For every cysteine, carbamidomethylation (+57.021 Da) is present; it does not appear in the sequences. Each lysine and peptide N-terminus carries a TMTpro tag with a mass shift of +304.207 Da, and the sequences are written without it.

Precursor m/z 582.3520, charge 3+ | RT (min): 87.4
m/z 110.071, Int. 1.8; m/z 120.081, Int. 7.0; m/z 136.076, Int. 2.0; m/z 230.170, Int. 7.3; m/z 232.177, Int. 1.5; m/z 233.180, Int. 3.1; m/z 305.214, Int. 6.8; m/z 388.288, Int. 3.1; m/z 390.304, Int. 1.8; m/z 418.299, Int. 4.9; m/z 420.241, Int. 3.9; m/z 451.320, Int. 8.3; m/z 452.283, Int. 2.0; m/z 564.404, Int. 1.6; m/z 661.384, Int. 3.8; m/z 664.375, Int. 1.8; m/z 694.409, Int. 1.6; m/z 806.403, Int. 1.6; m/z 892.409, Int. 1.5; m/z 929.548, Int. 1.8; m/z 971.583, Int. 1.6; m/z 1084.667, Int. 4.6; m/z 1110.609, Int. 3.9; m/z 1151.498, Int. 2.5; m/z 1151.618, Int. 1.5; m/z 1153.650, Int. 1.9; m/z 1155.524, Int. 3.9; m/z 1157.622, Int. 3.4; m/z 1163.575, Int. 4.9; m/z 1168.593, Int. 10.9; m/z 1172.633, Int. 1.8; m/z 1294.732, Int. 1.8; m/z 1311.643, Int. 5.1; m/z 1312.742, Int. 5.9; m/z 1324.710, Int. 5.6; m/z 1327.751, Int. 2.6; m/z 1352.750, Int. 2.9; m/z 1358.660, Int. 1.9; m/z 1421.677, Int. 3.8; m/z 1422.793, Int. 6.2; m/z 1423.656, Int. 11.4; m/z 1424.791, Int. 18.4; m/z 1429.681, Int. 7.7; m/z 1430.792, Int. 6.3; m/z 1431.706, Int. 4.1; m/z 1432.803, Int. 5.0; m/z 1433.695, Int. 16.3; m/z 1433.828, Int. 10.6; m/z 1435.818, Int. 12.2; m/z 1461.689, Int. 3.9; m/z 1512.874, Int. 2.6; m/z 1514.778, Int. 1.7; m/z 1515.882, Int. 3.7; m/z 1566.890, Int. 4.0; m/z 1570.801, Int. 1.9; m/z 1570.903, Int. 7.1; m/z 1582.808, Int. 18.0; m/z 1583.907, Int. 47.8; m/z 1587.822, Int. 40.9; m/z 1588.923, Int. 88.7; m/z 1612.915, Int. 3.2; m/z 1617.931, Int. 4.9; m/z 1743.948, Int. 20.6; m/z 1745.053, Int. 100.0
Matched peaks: none made
Possible peptides: unknown
Neutral mass: 1744.034 Da

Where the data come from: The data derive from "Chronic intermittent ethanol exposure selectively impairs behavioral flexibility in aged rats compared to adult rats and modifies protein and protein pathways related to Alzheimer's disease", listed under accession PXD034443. Source species: Rattus norvegicus. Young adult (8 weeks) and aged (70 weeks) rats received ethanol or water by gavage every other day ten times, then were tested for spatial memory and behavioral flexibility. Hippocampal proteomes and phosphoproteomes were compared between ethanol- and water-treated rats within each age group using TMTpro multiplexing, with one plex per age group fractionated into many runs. Sample conditions: material: hippocampus; time: young adult (8 weeks old at start); tmt mix: ethanol gavage and water gavage rats; fraction: 18. The protease used was trypsin. These spectra were measured on Q Exactive HF.